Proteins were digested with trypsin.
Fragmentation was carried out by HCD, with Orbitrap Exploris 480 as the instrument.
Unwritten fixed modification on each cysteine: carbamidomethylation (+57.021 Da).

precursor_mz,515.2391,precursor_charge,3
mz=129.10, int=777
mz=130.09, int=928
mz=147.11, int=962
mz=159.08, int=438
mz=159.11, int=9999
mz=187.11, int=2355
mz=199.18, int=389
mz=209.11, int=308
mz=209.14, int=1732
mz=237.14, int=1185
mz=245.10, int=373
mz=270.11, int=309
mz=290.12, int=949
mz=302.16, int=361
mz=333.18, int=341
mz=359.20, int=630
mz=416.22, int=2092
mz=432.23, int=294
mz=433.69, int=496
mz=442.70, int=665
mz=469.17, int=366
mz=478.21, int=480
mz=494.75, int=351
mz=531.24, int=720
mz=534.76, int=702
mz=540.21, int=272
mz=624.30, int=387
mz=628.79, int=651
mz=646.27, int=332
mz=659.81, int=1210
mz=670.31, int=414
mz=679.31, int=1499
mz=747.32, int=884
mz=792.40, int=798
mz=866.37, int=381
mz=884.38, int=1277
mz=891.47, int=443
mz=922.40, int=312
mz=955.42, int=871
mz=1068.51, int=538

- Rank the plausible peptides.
  SVTGMLAHTDN[Deamidated]GPDK (0.99)

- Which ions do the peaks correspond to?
  y1-H2O+	129.10
y1-NH3+	130.09
y1+	147.11
internal TG	159.08
a2+	159.11
b2+	187.11
internal AH	209.11
internal N[Deamidated]GP	270.11
internal TGM	290.12
internal GML	302.16
y3+	359.20
y4+	416.22
y8-H2O++	433.69
y8++	442.70
internal HTDN[Deamidated]	469.17
y9++	478.21
y5+	531.24
y10++	534.76
y12++	628.79
y6+	646.27
y13-H2O++	670.31
y13++	679.31
y7+	747.32
y8-H2O+	866.37
y8+	884.38
y9+	955.42
y10+	1068.51

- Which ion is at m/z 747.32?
  The signal at m/z 747.32 is annotated y7+: the last 7 residues (TDNGPDK), charge 1+.

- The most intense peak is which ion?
  Identity of m/z 159.11: a2+ - the first 2 residues (SV), charge 1+, minus CO.

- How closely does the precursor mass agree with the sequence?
  Taking 515.2401 as the calculated m/z, the error equals -1.9 ppm.

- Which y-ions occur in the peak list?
  y1, y3, y4, y5, y6, y7, y8, y9, y10, y12 and y13.